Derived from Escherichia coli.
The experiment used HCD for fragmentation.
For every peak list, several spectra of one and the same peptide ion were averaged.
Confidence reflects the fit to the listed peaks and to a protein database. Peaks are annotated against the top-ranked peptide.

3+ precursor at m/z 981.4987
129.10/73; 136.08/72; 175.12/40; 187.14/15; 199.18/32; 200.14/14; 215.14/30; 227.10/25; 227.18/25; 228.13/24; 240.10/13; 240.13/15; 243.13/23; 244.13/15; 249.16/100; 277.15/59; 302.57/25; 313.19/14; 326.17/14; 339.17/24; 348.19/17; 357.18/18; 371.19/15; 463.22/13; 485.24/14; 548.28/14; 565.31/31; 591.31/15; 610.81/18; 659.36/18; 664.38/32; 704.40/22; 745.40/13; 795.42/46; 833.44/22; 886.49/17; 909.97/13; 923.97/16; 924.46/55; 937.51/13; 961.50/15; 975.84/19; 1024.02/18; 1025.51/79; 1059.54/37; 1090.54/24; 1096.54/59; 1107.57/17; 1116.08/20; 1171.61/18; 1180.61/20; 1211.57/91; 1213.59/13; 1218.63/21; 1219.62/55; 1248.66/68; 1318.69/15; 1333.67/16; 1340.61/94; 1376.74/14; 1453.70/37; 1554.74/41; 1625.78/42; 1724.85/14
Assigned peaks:
175.12: y1 +R
565.31: y4 +NLY
664.38: y5 +V
795.42: y6 +M
924.46: y7 +E
1025.51: y8 +T
1096.54: y9 +A
1211.57: y10 +D
1340.61: y11 +E
1453.70: y12 +L
1554.74: y13 +T
1625.78: y14 +A
1724.85: y15 +V
1333.67: y23^2
277.15: b2 +IY
348.19: b3 +A
463.22: b4 +D
591.31: b5 +K
704.40: b6 +L
833.44: b7 +E
961.50: b8 +Q
1090.54: b9 +E
1218.63: b10 +K
659.36: b11^2 +V
745.40: b13^2 +AT
923.97: b16^2 +LED
548.28: y4-17
249.16: a2
187.14: int(TL-28)
200.14: int(NL-28)
215.14: int(TL)
228.13: int(NL)
243.13: int(LE)
244.13: int(DK)
371.19: int(LEQ)
136.08: imm Y
Potential peptides:
  IYADKLEQEKVATLEDATEMVNLYR | 99%
Formula: C129H208N32O44S
Bonds covered: 21 of 24
Taxon: Escherichia coli
Residues the ladder does not order: I1-Y2, N22-Y24